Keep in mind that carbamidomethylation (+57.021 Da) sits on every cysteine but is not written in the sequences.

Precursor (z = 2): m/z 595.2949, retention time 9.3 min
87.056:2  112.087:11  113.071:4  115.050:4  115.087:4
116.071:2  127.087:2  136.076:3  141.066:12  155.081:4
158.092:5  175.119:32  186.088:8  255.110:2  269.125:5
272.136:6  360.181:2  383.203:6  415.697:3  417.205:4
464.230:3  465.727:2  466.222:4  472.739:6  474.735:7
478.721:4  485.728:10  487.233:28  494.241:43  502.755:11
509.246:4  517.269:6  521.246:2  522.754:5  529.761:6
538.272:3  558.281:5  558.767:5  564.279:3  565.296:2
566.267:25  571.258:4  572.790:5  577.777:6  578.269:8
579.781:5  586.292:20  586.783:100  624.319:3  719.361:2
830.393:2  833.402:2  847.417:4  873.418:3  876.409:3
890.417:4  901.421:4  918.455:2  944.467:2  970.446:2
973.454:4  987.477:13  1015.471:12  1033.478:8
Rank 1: GGAPGNR(+14.02)GGYNR
P(correct): 99%
PTMs: methylation on R7
Calculated mass: 1188.5748 Da
Error: +0.4 ppm
Backbone bonds with an ion: 6 of 11
Protein's organism: Homo sapiens
Measured neutral mass: 1188.575 Da
Ion assignments: 175.119 [y1] | 509.246 [y4] | 566.267 [y5] | 502.755 [y9++] | 538.272 [y10++] | 115.050 [b2] | 186.088 [b3] | 624.319 [b7] | 901.421 [b10] | 1015.471 [b11] | 272.136 [y2-NH3] | 719.361 [y6-NH3] | 360.181 [y6-NH3++] | 833.402 [y7-NH3] | 417.205 [y7-NH3++] | 890.417 [y8-NH3] | 987.477 [y9-NH3] | 494.241 [y9-NH3++] | 529.761 [y10-NH3++] | 87.056 [a2] | 158.092 [a3] | 586.292 [prec-H2O++] | 586.783 [prec-NH3++] | 127.087 [int. PG-CO] | 155.081 [int. PG] | 269.125 [int. PGN] | 112.087 [immonium R-NH3] | 136.076 [immonium Y]

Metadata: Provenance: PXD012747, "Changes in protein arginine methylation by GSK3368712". The sample analysed here came from Homo sapiens. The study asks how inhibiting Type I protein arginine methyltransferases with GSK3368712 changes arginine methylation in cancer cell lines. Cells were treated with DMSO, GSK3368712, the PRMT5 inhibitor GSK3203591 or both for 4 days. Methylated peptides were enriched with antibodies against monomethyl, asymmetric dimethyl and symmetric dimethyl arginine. Digestion was done with trypsin. Fragmentation | HCD.